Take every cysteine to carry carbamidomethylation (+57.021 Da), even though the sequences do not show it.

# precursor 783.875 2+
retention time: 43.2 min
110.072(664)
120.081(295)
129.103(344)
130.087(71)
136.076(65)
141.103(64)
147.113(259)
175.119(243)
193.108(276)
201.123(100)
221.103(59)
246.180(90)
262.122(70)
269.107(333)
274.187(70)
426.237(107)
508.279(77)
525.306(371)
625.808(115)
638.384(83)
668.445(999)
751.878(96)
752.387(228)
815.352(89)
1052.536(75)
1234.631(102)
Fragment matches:
* 147.113 = y1
* 246.180 = y2
* 752.387 = y7
* 426.237 = y8 2+
* 1052.536 = y10
* 269.107 = b2
* 815.352 = b7
* 129.103 = y1-H2O
* 130.087 = y1-NH3
* 751.878 = parent-CH4SO 2+
* 201.123 = int. VT
* 110.072 = imm(H)
* 120.081 = imm(F)
Best match: HMM(ox)VSNVTGSFNVK
Match confidence: fairly high
Monoisotopic mass: 1565.7330 Da
Intensity explained: 51%
Cleavages seen: 6 of 13
Protein: YceI-like family protein (MXAN_5877, Q1D009)
Protein positions: 39-52
Precursor neutral mass: 1565.735 Da
Order not fixed by the main ion series: H1-M2, M3-V4, S5-N6, T8-N12

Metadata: Taxon: Myxococcus xanthus DK 1622. Experimental condition: strain: DK1622 derivative. Digestion of the proteins employed trypsin. Which instrument? Q Exactive.